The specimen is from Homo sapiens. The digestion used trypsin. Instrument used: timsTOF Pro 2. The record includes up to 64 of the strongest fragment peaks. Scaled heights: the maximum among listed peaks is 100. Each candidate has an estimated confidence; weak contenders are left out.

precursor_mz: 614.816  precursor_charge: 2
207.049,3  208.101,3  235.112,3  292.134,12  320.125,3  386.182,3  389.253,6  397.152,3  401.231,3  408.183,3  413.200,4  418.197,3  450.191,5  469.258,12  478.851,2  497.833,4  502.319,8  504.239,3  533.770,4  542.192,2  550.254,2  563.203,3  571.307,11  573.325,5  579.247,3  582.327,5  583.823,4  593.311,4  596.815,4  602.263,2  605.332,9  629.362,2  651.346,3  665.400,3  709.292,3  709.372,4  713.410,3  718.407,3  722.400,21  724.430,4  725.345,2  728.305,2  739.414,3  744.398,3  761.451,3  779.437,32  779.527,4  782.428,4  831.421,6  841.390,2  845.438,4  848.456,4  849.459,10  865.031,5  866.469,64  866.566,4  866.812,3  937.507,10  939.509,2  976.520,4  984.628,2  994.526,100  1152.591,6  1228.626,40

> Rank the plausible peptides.
SFGASGGYIGGKK [very high, 99%]

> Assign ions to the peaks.
- 235.11: b2
- 292.13: b3
- 389.25: y4
- 450.19: b5
- 469.26: y10^2
- 571.31: y12^2
- 665.40: y6
- 709.29: b8-18
- 779.44: y8
- 848.46: y9-18
- 849.46: y9-17
- 866.47: y9
- 937.51: y10
- 976.52: y11-18
- 994.53: y11
- 1228.63: p

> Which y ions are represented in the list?
y4, y6, y8, y9, y10, y11 and y12.